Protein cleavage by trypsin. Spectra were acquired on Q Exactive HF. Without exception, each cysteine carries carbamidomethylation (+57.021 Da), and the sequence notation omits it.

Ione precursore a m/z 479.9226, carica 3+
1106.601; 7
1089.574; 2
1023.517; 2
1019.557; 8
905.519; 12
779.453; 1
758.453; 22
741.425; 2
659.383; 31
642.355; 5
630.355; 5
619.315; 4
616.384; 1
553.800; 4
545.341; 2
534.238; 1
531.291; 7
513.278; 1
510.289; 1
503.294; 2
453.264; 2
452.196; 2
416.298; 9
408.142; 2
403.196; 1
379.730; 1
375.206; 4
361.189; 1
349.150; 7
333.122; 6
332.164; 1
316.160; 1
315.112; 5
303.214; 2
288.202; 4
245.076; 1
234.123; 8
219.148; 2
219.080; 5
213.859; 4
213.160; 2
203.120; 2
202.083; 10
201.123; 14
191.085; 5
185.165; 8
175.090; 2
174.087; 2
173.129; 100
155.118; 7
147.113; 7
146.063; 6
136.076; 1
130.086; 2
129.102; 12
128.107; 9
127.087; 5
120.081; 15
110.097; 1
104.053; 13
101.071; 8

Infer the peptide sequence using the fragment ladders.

The precursor ion (m/z 479.9226, charge 3+) has a neutral mass of 1436.746 Da.

y series, C-terminal residue first, counted from water plus a proton (19.018):
y1 147.113: +128.095 = K
y2 303.214: +156.101 = R
y3 416.298: +113.084 = L/I
y4 545.341: +129.043 = E
y5 659.383: +114.042 = N
y6 758.453: +99.070 = V
y7 905.519: +147.066 = F
y8 1019.557: +114.038 = N
y9 1106.601: +87.044 = S
Final y -> MH+: 331.15 = unidentified residues

For the b series, read from the N-terminus and start from a proton (1.007):
b2 201.123: +200.116 = a gap that fits L/I + S, or T + V (order open)
b3 332.164: +131.041 = M

Result: <200.116>MSNFVNELRK, incomplete where a mass is shown. I and L are not distinguished.

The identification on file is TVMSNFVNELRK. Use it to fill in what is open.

The gap of 200.116 is TV, calculated 200.116.
Peptide mass: 1436.745 Da (calculated).

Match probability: 99%
Matched peaks:
  147.11 y1
  303.21 y2
  416.30 y3
  545.34 y4
  659.38 y5
  758.45 y6
  379.73 y6^2
  905.52 y7
  453.26 y7^2
  1019.56 y8
  510.29 y8^2
  1106.60 y9
  553.80 y9^2
  619.32 y10^2
  201.12 b2
  332.16 b3
  129.10 y1-H2O
  130.09 y1-NH3
  642.36 y5-NH3
  741.43 y6-NH3
  1089.57 y9-NH3
  173.13 a2
  174.09 int SN-CO
  191.09 int MS-CO
  202.08 int SN
  219.08 int MS
  315.11 int MSN-H2O
  333.12 int MSN
  349.15 int SNF
  361.19 int NFV
  513.28 int NELR
  104.05 M immonium
  120.08 F immonium